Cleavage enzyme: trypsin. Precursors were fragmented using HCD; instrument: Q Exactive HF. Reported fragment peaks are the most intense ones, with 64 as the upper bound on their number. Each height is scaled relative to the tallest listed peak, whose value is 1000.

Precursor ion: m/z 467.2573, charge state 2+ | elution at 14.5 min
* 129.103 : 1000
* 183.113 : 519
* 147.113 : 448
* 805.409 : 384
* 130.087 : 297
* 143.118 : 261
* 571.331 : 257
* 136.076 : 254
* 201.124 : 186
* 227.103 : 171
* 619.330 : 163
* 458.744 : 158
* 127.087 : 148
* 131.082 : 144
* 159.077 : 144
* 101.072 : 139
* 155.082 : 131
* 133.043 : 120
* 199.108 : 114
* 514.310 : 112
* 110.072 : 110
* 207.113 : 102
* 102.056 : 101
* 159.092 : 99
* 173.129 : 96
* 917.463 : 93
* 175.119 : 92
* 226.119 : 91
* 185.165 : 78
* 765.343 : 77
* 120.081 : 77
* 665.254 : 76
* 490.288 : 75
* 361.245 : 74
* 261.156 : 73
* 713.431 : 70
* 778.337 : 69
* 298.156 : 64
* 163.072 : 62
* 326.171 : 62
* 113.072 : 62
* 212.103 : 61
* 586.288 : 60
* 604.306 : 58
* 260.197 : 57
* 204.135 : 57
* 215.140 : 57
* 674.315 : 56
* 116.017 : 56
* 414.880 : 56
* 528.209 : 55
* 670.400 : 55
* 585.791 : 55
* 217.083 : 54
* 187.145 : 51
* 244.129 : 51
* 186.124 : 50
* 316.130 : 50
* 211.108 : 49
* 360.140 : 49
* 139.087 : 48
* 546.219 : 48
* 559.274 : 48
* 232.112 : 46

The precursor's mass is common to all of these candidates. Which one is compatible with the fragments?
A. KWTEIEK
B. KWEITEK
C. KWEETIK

The answer is C, KWEETIK. Matched ions (b and y): 3 for A, 4 for B and 7 for C.

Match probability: 99%
Interpreted peaks: y1 = 147.11, y2 = 260.20, y3 = 361.25, y4 = 490.29, y5 = 619.33, y6 = 805.41, b5 = 674.32, y1-H2O = 129.10, y1-NH3 = 130.09, b2-NH3 = 298.16, p-NH3++ = 458.74, internal-EET = 360.14, internal-WEET = 546.22, imm. E = 102.06, imm. W = 159.09
Probably co-isolated: GTPEVSC(+57.02)VGPNRK, charge 3, m/z 467.57; its peaks: b2 = 159.08, y4 = 514.31, y5 = 571.33, y6 = 670.40, y8 = 917.46